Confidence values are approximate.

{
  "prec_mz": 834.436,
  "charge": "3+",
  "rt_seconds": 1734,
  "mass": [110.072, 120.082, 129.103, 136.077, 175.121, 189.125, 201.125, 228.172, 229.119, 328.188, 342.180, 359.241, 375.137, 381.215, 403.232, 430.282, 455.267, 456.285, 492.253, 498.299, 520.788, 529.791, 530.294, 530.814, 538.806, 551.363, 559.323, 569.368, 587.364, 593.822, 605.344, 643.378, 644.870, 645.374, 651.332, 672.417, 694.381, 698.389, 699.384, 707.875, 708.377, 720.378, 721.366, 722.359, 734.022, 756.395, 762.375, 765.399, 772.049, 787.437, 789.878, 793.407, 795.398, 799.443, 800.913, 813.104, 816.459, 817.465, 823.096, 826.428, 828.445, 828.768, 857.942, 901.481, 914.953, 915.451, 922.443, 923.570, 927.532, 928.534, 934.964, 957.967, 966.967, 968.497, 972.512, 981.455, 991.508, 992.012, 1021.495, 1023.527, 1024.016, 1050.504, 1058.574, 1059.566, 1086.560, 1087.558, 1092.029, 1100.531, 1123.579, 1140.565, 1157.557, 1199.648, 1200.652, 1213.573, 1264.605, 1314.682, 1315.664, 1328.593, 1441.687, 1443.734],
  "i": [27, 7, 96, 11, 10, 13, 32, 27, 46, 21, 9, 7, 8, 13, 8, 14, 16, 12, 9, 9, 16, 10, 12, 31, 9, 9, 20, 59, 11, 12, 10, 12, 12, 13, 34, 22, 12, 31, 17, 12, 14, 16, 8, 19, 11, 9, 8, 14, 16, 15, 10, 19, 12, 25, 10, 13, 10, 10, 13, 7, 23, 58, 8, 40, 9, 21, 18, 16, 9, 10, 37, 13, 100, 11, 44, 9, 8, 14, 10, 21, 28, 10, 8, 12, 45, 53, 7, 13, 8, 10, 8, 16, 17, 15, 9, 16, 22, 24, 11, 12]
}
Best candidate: VREIAETKMQDLN[Deamidated]ANDIEAAIR
Est. probability: 95%
Close rivals: none found
Theoretical neutral mass: 2500.2592 Da
Matched intensity: 45%
Neutral mass: 2500.286 Da
Stretches of unproven order: V1-R2, E3-I4, A20-I21
Peak assignments: 120.082 -> b2-NH3^2, 175.121 -> y1, 328.188 -> y6-NH3^2, 359.241 -> y3, 375.137 -> internal MQD, 430.282 -> y4, 455.267 -> b8-H2O^2, 498.299 -> b4, 520.788 -> b9-H2O^2, 529.791 -> b9^2, 530.294 -> b9^2 iso1, 559.323 -> y5, 593.822 -> b10^2, 651.332 -> b11^2, 672.417 -> y6, 698.389 -> b6, 707.875 -> b12^2, 708.377 -> b12^2 iso1, 722.359 -> y13^2, 756.395 -> b13-H2O^2, 765.399 -> b13^2, 787.437 -> y7, 799.443 -> b7, 800.913 -> b14^2, 828.445 -> prec-H2O^3, 828.768 -> prec-NH3^3, 857.942 -> b15^2, 901.481 -> y8, 915.451 -> b16^2, 927.532 -> b8, 928.534 -> b8 iso1, 957.967 -> y17-H2O^2, 966.967 -> y17^2, 972.512 -> y9, 1050.504 -> y19-NH3^2, 1058.574 -> b9, 1087.558 -> y10, 1123.579 -> y20^2, 1200.652 -> y11, 1315.664 -> y12, 1443.734 -> y13

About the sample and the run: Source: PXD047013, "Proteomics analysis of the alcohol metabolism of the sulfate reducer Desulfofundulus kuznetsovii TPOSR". Sample origin: Desulfofundulus sp. TPOSR. Sample conditions: strain: TPOSR (DSM 110707); genome: GCF_011393055.1; material: cells; treatment: methanol (20 mM) as electron donor; time: mid-exponential phase. Proteolysis: trypsin. Fragmentation by HCD; spectra measured on Orbitrap Exploris 480.